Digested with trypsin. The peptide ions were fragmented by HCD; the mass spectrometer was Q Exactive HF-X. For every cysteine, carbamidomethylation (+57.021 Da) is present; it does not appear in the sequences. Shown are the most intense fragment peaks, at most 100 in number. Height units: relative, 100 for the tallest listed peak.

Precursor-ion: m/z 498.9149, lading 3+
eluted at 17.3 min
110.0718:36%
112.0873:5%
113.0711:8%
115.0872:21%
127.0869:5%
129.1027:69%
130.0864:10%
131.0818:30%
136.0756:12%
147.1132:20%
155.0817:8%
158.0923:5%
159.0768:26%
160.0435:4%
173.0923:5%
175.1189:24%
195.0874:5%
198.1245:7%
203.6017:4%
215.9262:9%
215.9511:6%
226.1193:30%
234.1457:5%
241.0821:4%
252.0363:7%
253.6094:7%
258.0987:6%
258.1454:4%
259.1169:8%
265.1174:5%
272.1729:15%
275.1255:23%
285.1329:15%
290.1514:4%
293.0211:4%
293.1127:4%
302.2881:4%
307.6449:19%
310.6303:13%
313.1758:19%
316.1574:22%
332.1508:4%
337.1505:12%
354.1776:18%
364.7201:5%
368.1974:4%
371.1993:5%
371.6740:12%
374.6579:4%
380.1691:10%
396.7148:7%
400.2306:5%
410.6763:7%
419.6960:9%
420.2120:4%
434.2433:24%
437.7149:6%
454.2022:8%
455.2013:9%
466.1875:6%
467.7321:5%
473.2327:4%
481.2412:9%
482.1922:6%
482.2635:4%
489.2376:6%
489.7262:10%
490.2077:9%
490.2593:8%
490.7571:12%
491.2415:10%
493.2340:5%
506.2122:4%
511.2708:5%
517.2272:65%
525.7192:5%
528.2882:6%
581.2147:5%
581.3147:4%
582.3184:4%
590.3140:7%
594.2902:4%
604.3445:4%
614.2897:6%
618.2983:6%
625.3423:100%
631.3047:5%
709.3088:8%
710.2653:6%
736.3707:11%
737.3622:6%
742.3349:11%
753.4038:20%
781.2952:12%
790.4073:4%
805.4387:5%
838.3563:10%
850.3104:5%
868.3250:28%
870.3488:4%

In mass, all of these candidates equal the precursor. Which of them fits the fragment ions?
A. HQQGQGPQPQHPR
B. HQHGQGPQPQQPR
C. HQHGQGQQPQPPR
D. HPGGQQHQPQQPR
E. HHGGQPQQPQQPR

HHGGQPQQPQQPR (E). The number of matched b and y ions is 2 for A, 9 for B, 2 for C, 9 for D and 16 for E.

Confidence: 0.99
Assignments:
625.34 y5
517.23 b5
110.07 Imm-H
175.12 y1
275.13 b2
753.40 y6
307.64 b6++
313.18 y5++
354.18 internal-QPQ
272.17 y2
371.67 b7++
742.33 b7
736.37 y6-NH3
380.17 internal-HGGQ
481.24 y8-NH3++
259.12 b5++
614.29 b6
528.29 y4
493.23 p-NH3+++
400.23 y3
112.09 Imm-R-NH3
511.27 y4-NH3
158.09 y1-NH3
195.09 b4++
332.15 b3